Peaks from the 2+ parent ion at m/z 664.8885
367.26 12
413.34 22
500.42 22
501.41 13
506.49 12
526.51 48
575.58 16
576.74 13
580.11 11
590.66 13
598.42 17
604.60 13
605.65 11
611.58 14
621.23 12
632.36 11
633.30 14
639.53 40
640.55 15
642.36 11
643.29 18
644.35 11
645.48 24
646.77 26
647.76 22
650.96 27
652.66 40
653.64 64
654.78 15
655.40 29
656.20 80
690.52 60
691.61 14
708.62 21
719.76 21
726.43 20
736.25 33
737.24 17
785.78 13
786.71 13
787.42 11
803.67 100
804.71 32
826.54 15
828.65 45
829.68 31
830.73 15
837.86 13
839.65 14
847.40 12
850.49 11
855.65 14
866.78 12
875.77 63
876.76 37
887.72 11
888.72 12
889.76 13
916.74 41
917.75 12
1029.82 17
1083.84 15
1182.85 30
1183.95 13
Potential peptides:
1. GIELILDTEVVK, firm, 99%
Modified residues: none; Chemical formula: C60H105N13O20; Theoretical neutral mass: 1327.7599 Da; Precursor error: +1.9 ppm; Bond coverage: 9 of 11; Observed mass: 1327.762 Da; Order not fixed by the main ion series: G1-I2, E9-V10
Peak identities: 803.67 y7; 656.20 prec-H2O²⁺; 690.52 y6; 526.51 b5; 916.74 y8; 639.53 b6; 804.71 y7 isotope; 1182.85 b11; 413.34 b4; 1029.82 y9; 575.58 y5; 1083.84 b10; 640.55 b6 isotope; 611.58 a6; 691.61 y6 isotope; 855.65 b8; 1183.95 b11 isotope; 917.75 y8 isotope; 580.11 y10²⁺

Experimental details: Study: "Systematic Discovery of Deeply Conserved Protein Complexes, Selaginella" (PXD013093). The sample was prepared from Selaginella moellendorffii. Sample details: run type: fraction series; material: green tissue; extract: native protein extract, size exclusion chromatography; fraction: SEC fraction 26. Digestion enzyme: trypsin. Spectra were acquired on Orbitrap Fusion Lumos. MS2 resolution: low (0.5 m/z tolerance).